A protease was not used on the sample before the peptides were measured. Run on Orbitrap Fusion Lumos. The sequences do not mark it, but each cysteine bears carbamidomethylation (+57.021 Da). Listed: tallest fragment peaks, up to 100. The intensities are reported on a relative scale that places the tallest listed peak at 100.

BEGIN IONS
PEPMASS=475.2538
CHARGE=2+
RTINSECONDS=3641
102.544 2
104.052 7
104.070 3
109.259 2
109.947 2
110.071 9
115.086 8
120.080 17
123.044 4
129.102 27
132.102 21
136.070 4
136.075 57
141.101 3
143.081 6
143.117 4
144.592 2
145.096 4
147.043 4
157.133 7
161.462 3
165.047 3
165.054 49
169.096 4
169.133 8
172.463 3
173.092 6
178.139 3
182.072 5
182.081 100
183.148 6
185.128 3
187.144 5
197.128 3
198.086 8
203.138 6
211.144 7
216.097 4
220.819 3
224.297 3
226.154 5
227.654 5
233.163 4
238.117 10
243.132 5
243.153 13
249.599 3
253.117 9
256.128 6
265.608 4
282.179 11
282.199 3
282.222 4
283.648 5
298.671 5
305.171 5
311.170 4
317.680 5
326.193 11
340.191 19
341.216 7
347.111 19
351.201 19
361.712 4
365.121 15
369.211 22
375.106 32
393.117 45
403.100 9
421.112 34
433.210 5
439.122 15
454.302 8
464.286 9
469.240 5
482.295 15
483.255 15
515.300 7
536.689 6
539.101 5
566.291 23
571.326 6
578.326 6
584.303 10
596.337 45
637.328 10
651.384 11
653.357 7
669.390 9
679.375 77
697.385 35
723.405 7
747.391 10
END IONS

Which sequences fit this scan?
1) LPASINTAY [98%]

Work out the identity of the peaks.
y1 182.081, b7-H2O 679.375, Y immonium 136.075, b6 596.337, b7 697.385, b4 369.211, b4-H2O 351.201, b5 482.295, internal PASIN 483.255, b3 282.179, internal PASINT 584.303, internal PAS-H2O 238.117, a7 669.390, b5-H2O 464.286, y2 253.117, a5 454.302, b2 211.144, a4 341.216, b6-H2O 578.326, a2 183.148, internal PAS 256.128